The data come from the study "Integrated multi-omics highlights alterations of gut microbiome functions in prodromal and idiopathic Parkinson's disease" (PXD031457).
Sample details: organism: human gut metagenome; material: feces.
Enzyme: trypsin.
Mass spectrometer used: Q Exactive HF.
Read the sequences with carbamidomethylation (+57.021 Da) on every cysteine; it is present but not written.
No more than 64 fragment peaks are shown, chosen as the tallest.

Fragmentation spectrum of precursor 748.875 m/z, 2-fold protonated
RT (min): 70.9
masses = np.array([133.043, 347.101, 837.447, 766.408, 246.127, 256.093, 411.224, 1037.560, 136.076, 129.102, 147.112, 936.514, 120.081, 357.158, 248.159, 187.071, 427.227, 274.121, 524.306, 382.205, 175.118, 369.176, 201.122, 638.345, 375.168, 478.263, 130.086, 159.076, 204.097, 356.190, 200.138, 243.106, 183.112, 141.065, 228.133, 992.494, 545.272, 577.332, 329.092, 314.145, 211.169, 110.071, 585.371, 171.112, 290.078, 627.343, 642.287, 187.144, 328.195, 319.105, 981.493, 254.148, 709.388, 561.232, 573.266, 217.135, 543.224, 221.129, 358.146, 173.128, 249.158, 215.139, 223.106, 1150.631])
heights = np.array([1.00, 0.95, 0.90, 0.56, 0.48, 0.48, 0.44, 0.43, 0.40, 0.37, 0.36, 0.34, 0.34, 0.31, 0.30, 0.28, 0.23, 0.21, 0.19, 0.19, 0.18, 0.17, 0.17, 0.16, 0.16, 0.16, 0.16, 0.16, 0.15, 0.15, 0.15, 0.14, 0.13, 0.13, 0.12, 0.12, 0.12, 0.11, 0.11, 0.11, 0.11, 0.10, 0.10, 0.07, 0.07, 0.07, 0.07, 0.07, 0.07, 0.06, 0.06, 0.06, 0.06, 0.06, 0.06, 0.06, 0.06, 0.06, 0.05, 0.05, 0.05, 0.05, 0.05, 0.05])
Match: GECLTVAGANLYTK
Match probability: 0.99
Modifications: only the fixed ones | Theoretical neutral mass: 1495.7341 Da | Cleavages seen: 12 of 13 | Precursor neutral mass: 1495.735 Da | Order not shown by the fragments: G1-E2
Fragment ions: 129.102 [y1-H2O], 130.086 [y1-NH3], 133.043 [immonium C(cam)], 136.076 [immonium Y], 147.112 [y1], 159.076 [a2], 171.112 [internal VA], 173.128 [internal TV-CO], 183.112 [internal TV-H2O], 187.071 [b2], 187.144 [internal LT-CO], 200.138 [internal NL-CO], 201.122 [internal TV], 215.139 [internal LT], 228.133 [internal NL], 243.106 [internal GAN], 246.127 [internal CL-CO], 248.159 [y2], 249.158 [y2 M+1], 274.121 [internal CL], 290.078 [internal EC], 314.145 [internal AGAN], 319.105 [a3], 329.092 [b3-H2O], 347.101 [b3], 356.190 [internal GANL], 357.158 [internal CLT-H2O], 375.168 [internal CLT], 411.224 [y3], 524.306 [y4], 543.224 [b5-H2O], 561.232 [b5], 638.345 [y5], 642.287 [b6-H2O], 709.388 [y6], 766.408 [y7], 837.447 [y8], 936.514 [y9], 1037.560 [y10], 1150.631 [y11]